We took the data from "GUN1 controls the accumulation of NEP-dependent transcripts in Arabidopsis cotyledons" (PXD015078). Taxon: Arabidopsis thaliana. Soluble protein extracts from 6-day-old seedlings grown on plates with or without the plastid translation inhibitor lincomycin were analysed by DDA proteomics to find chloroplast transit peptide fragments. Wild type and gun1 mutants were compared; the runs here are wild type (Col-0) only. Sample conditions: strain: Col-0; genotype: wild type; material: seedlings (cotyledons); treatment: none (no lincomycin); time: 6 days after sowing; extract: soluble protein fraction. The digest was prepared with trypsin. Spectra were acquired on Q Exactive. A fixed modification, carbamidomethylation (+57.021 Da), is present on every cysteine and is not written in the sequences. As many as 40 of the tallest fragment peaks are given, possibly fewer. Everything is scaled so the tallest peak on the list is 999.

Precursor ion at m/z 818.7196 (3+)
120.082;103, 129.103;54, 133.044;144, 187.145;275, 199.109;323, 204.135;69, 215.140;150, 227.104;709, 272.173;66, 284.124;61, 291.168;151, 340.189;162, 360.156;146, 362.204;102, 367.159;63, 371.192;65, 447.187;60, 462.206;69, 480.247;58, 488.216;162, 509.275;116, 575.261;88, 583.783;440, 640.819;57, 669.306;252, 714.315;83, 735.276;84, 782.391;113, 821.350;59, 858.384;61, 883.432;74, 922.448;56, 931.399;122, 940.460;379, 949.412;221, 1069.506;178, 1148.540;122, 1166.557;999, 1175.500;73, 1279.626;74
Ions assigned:
mz,ion
204.135,y2 +GK
291.168,y3 +S
362.204,y4 +A
509.275,y5 +F
669.306,y6 +C
782.391,y7 +L
883.432,y8 +T
940.460,y9 +G
1069.506,y10 +E
1166.557,y11 +P
583.783,y11²⁺
215.140,b2 +TL
462.206,b4 +CS
821.350,b7 +PFD
949.412,b8 +Q
1175.500,b10 +PE
129.103,y1-H2O
922.448,y9-H2O
1148.540,y11-H2O
931.399,b8-H2O
187.145,a2
199.109,int PE-CO
227.104,int PE
284.124,int PEG
340.189,int PEL
360.156,int PFD
447.187,int SPFD
488.216,int PFDQ
714.315,int PFDQPE
120.082,F immonium
133.044,C(cam) immonium
Candidate: TLCSPFDQPELPEGTLCFASGK
Estimated probability: 0.99
Modified residues: only the fixed ones
Monoisotopic mass: 2453.1243 Da
Error: +5.2 ppm
Bond coverage: 15 of 21
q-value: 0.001
Precursor neutral mass: 2453.137 Da
Residues whose order the peaks leave open: T1-L2, C3-S4, P5-D7, P9-E10, G21-K22